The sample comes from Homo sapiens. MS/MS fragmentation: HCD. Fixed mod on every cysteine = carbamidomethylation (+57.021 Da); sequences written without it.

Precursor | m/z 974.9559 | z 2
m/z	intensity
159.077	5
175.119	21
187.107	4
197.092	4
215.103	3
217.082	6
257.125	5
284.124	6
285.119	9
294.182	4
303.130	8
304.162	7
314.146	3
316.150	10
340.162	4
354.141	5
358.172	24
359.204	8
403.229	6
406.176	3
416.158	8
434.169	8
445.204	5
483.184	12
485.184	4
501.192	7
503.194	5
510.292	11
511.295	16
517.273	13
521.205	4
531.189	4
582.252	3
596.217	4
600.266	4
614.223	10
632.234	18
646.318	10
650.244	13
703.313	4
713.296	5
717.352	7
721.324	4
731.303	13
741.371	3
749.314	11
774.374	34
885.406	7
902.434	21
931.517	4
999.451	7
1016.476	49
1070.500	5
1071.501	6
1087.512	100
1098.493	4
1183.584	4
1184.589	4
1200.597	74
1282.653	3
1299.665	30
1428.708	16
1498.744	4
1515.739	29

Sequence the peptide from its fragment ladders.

Given a precursor m/z of 974.9559 and a charge of 2+, the neutral mass equals 1947.897 Da.

Start at 19.018 (water plus a proton) and follow the y series from the C-terminus:
y1 175.119: +156.101 = R
y2 304.162: +129.043 = E
y3 403.229: +99.067 = V
y4 517.273: +114.044 = N
y5 646.318: +129.045 = E
y6 717.352: +71.034 = A
y7 774.374: +57.022 = G
y8 902.434: +128.060 = Q
y9 1016.476: +114.042 = N
y10 1087.512: +71.036 = A
y11 1200.597: +113.085 = L/I
y12 1299.665: +99.068 = V
y13 1428.708: +129.043 = E
y14 1515.739: +87.031 = S
Remaining mass between the last y ion and MH+: 433.17 = unidentified residues

b ladder as read from the N-terminus, with a proton (1.007) as the base:
b2 159.077: +158.070 = a gap that could be A + S, or G + T
b4 303.130: +144.053 = a gap that could be G + S
b5 434.169: +131.039 = M
b6 521.205: +87.036 = S
b7 650.244: +129.039 = E
b8 749.314: +99.070 = V

The steps fix [158.070 Da][144.053 Da]MSEVLANQGAENVER, where a mass stands for residues that they leave open. Each L may be isoleucine.

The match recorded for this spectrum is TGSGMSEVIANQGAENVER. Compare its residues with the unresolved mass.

- TG: calculated 158.069, observed 158.070
- SG: calculated 144.053, observed 144.053
The peptide's calculated mass is 1947.896 Da.

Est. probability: 99%
Fragment matches: 159.077 is b2 | 175.119 is y1 | 217.082 is SE internal | 257.125 is QGA internal | 285.119 is b4-H2O | 303.130 is b4 | 304.162 is y2 | 314.146 is ANQ internal | 316.150 is SEV internal | 403.229 is y3 | 406.176 is a5 | 416.158 is b5-H2O | 434.169 is b5 | 503.194 is b6-H2O | 517.273 is y4 | 521.205 is b6 | 632.234 is b7-H2O | 646.318 is y5 | 650.244 is b7 | 717.352 is y6 | 721.324 is a8 | 731.303 is b8-H2O | 749.314 is b8 | 774.374 is y7 | 885.406 is y8-NH3 | 902.434 is y8 | 999.451 is y9-NH3 | 1016.476 is y9 | 1087.512 is y10 | 1200.597 is y11 | 1299.665 is y12 | 1428.708 is y13 | 1515.739 is y14